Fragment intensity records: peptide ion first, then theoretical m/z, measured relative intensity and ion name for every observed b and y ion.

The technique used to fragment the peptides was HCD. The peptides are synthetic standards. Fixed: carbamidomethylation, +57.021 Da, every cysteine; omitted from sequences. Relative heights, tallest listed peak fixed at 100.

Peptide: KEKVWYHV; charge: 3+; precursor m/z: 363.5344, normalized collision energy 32
1. 118.086 : 41 y1
2. 255.145 : 100 y2
3. 258.145 : 12 b2
4. 352.182 : 4 y5(2+)
5. 386.240 : 3 b3
6. 416.229 : 6 y6(2+)
7. 418.208 : 35 y3
8. 480.751 : 2 y7(2+)
9. 485.308 : 2 b4
10. 604.288 : 28 y4
11. 703.356 : 16 y5

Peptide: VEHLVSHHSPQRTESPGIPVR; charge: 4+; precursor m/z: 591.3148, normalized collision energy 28
1. 175.119 : 5 y1
2. 186.124 : 4 y3(2+)
3. 229.118 : 13 b2
4. 319.703 : 6 y6(2+)
5. 366.177 : 18 b3
6. 371.240 : 12 y3
7. 401.714 : 3 b7(2+)
8. 470.243 : 19 b8(2+)
9. 479.261 : 7 b4
10. 513.759 : 23 b9(2+)
11. 520.946 : 39 y14(3+)
12. 541.346 : 2 y5
13. 546.610 : 3 b14(3+)
14. 562.286 : 14 b10(2+)
15. 566.633 : 3 y15(3+)
16. 575.620 : 3 b15(3+)
17. 578.330 : 6 b5
18. 595.643 : 14 y16(3+)
19. 626.978 : 3 b17(3+)
20. 628.666 : 21 y17(3+)
21. 638.398 : 4 y6
22. 664.673 : 4 b18(3+)
23. 665.362 : 83 b6
24. 666.361 : 41 y18(3+)
25. 668.870 : 56 y12(2+)
26. 712.047 : 55 y19(3+)
27. 712.386 : 100 y13(2+)
28. 755.061 : 11 y20(3+)
29. 780.916 : 10 y14(2+)
30. 802.421 : 8 b7
31. 892.961 : 2 y16(2+)
32. 939.964 : 6 b17(2+)
33. 942.495 : 3 y17(2+)
34. 996.506 : 2 b18(2+)

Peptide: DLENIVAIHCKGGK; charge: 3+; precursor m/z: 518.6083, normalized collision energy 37
1. 131.081 : 24 y3(2+)
2. 147.113 : 100 y1
3. 204.134 : 21 y2
4. 229.118 : 49 b2
5. 261.156 : 28 y3
6. 343.674 : 20 y6(2+)
7. 389.251 : 20 y4
8. 435.734 : 22 y8(2+)
9. 485.269 : 49 y9(2+)
10. 549.281 : 49 y5
11. 598.832 : 15 y11(2+)
12. 663.353 : 15 y12(2+)
13. 686.340 : 73 y6
14. 799.424 : 36 y7
15. 870.461 : 75 y8
16. 969.530 : 46 y9

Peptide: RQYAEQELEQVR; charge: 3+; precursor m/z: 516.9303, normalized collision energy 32
1. 175.119 : 22 y1
2. 224.619 : 1 b3(2+)
3. 260.137 : 9 b4(2+)
4. 274.187 : 13 y2
5. 285.167 : 17 b2
6. 322.690 : 5 y5(2+)
7. 324.659 : 9 b5(2+)
8. 388.688 : 2 b6(2+)
9. 402.246 : 43 y3
10. 448.230 : 47 b3
11. 453.209 : 6 b7(2+)
12. 519.267 : 68 b4
13. 531.289 : 100 y4
14. 644.373 : 82 y5
15. 648.310 : 82 b5
16. 773.415 : 53 y6
17. 776.369 : 38 b6
18. 901.474 : 14 y7
19. 905.411 : 46 b7
20. 1018.495 : 3 b8
21. 1147.538 : 2 b9

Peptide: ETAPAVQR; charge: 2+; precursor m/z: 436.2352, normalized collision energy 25
1. 175.119 : 3 y1
2. 231.098 : 5 b2
3. 237.145 : 1 y4(2+)
4. 285.672 : 100 y5(2+)
5. 302.135 : 2 b3
6. 303.178 : 14 y2
7. 321.190 : 15 y6(2+)
8. 371.714 : 1 y7(2+)
9. 402.246 : 11 y3
10. 473.283 : 12 y4
11. 570.336 : 58 y5
12. 641.373 : 16 y6
13. 742.421 : 1 y7

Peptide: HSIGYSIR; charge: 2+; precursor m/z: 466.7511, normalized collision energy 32
1. 175.119 : 21 y1
2. 198.106 : 1 b4(2+)
3. 225.098 : 57 b2
4. 288.203 : 2 y2
5. 323.153 : 1 b6(2+)
6. 338.182 : 4 b3
7. 375.235 : 3 y3
8. 395.204 : 2 b4
9. 538.298 : 4 y4
10. 558.267 : 2 b5
11. 595.320 : 38 y5
12. 645.299 : 3 b6
13. 708.404 : 60 y6
14. 758.383 : 1 b7
15. 795.436 : 100 y7

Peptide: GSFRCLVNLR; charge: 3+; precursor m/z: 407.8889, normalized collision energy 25
1. 145.061 : 8 b2
2. 175.119 : 9 y1
3. 201.627 : 1 y3(2+)
4. 224.619 : 1 b4(2+)
5. 251.161 : 2 y4(2+)
6. 288.203 : 9 y2
7. 304.634 : 3 b5(2+)
8. 307.703 : 1 y5(2+)
9. 361.176 : 8 b6(2+)
10. 402.246 : 100 y3
11. 410.710 : 2 b7(2+)
12. 448.230 : 5 b4
13. 465.769 : 15 y7(2+)
14. 501.314 : 47 y4
15. 539.303 : 91 y8(2+)
16. 582.819 : 5 y9(2+)
17. 608.261 : 9 b5
18. 614.398 : 4 y5
19. 721.345 : 25 b6
20. 774.429 : 3 y6
21. 820.413 : 2 b7
22. 934.456 : 1 b8

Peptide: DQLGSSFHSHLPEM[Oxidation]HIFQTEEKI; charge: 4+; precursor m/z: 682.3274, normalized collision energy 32
1. 132.102 : 9 y1
2. 244.093 : 100 b2
3. 260.197 : 18 y2
4. 357.177 : 6 b3
5. 389.239 : 6 y3
6. 518.282 : 3 y4
7. 572.803 : 1 y9(2+)
8. 619.330 : 5 y5
9. 742.693 : 2 y18(3+)
10. 747.388 : 4 y6
11. 759.369 : 10 y12(2+)
12. 771.704 : 3 y19(3+)
13. 790.711 : 12 y20(3+)
14. 815.911 : 2 y13(2+)
15. 828.406 : 5 y21(3+)
16. 894.457 : 14 y7
17. 927.956 : 2 y15(2+)
18. 1007.541 : 4 y8
19. 1113.536 : 2 y18(2+)
20. 1144.600 : 2 y9

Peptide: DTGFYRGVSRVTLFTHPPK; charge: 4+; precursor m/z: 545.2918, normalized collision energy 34
1. 147.113 : 30 y1
2. 171.113 : 5 y3(2+)
3. 217.082 : 14 b2
4. 244.166 : 30 y2
5. 341.218 : 100 y3
6. 420.242 : 4 y7(2+)
7. 478.277 : 3 y4
8. 579.325 : 3 y5
9. 586.665 : 7 y15(3+)
10. 613.316 : 3 b16(3+)
11. 635.688 : 11 y16(3+)
12. 654.695 : 91 y17(3+)
13. 670.341 : 4 b12(2+)
14. 688.378 : 10 y18(3+)
15. 719.912 : 4 y13(2+)
16. 726.883 : 5 b13(2+)
17. 800.418 : 4 b14(2+)
18. 839.477 : 10 y7
19. 850.941 : 11 b15(2+)
20. 919.471 : 5 b16(2+)

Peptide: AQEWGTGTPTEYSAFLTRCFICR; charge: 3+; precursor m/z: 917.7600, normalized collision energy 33
1. 175.119 : 12 y1
2. 200.103 : 76 b2
3. 329.146 : 47 b3
4. 335.150 : 4 y2
5. 515.225 : 4 b4
6. 572.246 : 5 b5
7. 715.855 : 5 y11(2+)
8. 755.333 : 4 y5
9. 797.387 : 18 y12(2+)
10. 861.908 : 5 y13(2+)
11. 912.432 : 5 y14(2+)
12. 960.958 : 100 y15(2+)
13. 1011.482 : 19 y16(2+)
14. 1012.482 : 10 y7
15. 1039.993 : 59 y17(2+)
16. 1090.517 : 35 y18(2+)
17. 1119.028 : 99 y19(2+)
18. 1212.067 : 44 y20(2+)
19. 1276.589 : 29 y21(2+)

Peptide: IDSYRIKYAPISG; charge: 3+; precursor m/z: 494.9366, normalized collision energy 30
1. 163.071 : 100 y2
2. 229.118 : 24 b2
3. 373.208 : 8 y4
4. 555.801 : 18 b9(2+)
5. 604.327 : 24 b10(2+)
6. 627.846 : 13 y11(2+)
7. 635.315 : 5 b5
8. 660.869 : 16 b11(2+)
9. 685.359 : 23 y12(2+)
10. 748.399 : 6 b6
11. 876.494 : 4 b7
12. 1110.594 : 14 b9
13. 1207.647 : 7 b10

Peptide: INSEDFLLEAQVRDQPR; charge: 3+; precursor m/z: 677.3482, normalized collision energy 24
1. 175.119 : 1 y1
2. 228.134 : 23 b2
3. 272.172 : 1 y2
4. 315.166 : 5 b3
5. 385.717 : 1 y6(2+)
6. 400.230 : 3 y3
7. 444.209 : 2 b4
8. 449.746 : 1 y7(2+)
9. 485.265 : 5 y8(2+)
10. 549.786 : 9 y9(2+)
11. 559.236 : 2 b5
12. 606.328 : 19 y10(2+)
13. 662.870 : 21 y11(2+)
14. 671.358 : 22 y5
15. 706.304 : 1 b6
16. 736.404 : 20 y12(2+)
17. 793.918 : 33 y13(2+)
18. 819.388 : 1 b7
19. 858.439 : 18 y14(2+)
20. 901.955 : 100 y15(2+)
21. 932.472 : 1 b8
22. 958.977 : 40 y16(2+)

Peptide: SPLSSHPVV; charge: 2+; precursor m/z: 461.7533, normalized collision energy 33
1. 118.086 : 8 y1
2. 185.092 : 89 b2
3. 217.155 : 14 y2
4. 298.176 : 21 b3
5. 305.153 : 6 b6(2+)
6. 314.207 : 100 y3
7. 353.680 : 5 b7(2+)
8. 385.208 : 9 b4
9. 418.237 : 52 y8(2+)
10. 451.266 : 19 y4
11. 538.298 : 13 y5
12. 609.299 : 28 b6
13. 625.330 : 98 y6
14. 706.352 : 3 b7
15. 738.414 : 99 y7
16. 835.467 : 10 y8

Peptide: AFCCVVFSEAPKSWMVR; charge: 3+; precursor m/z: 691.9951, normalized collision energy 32
1. 175.119 : 25 y1
2. 219.113 : 38 b2
3. 274.187 : 3 y2
4. 379.143 : 28 b3
5. 405.228 : 6 y3
6. 452.247 : 24 y7(2+)
7. 487.766 : 15 y8(2+)
8. 552.287 : 6 y9(2+)
9. 591.307 : 4 y4
10. 595.803 : 39 y10(2+)
11. 669.337 : 98 y11(2+)
12. 678.339 : 24 y5
13. 718.871 : 98 y12(2+)
14. 768.406 : 75 y13(2+)
15. 806.434 : 13 y6
16. 848.421 : 78 y14(2+)
17. 903.487 : 100 y7
18. 928.436 : 67 y15(2+)
19. 974.524 : 41 y8
20. 1103.567 : 18 y9
21. 1190.599 : 46 y10
22. 1337.667 : 47 y11
23. 1436.735 : 20 y12